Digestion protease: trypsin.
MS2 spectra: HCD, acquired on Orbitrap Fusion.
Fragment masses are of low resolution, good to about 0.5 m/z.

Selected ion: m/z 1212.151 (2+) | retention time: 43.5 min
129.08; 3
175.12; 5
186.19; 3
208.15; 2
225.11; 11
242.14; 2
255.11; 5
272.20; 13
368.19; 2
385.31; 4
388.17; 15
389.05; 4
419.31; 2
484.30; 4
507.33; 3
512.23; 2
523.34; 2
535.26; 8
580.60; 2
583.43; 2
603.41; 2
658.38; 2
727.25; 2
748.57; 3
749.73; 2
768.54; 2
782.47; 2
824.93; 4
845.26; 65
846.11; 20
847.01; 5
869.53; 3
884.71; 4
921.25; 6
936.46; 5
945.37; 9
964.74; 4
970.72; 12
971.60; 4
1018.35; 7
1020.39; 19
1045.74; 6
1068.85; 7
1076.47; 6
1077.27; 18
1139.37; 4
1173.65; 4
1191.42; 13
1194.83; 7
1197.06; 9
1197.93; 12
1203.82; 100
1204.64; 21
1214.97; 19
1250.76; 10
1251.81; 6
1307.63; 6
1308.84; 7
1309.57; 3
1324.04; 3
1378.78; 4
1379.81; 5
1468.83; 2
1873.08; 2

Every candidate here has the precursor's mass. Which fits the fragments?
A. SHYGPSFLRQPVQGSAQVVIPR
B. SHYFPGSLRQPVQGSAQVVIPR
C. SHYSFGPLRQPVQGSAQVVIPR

B = SHYFPGSLRQPVQGSAQVVIPR. The matched b and y ions number 20 for A, 22 for B and 20 for C.

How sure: firm
Peaks accounted for:
- y1, 175.12
- y2, 272.20
- y3, 385.31
- y4, 484.30
- y5, 583.43
- y7, 782.47
- y8, 869.53
- y12, 1250.76
- y13, 1378.78
- y18^2, 945.37
- b2, 225.11
- b3, 388.17
- b4, 535.26
- b9, 1045.74
- b10, 1173.65
- b18^2, 970.72
- b19^2, 1020.39
- y2-NH3, 255.11
- y3-NH3, 368.19
- a4, 507.33
- b3 M+1, 389.05
- y12 M+1, 1251.81
- y13 M+1, 1379.81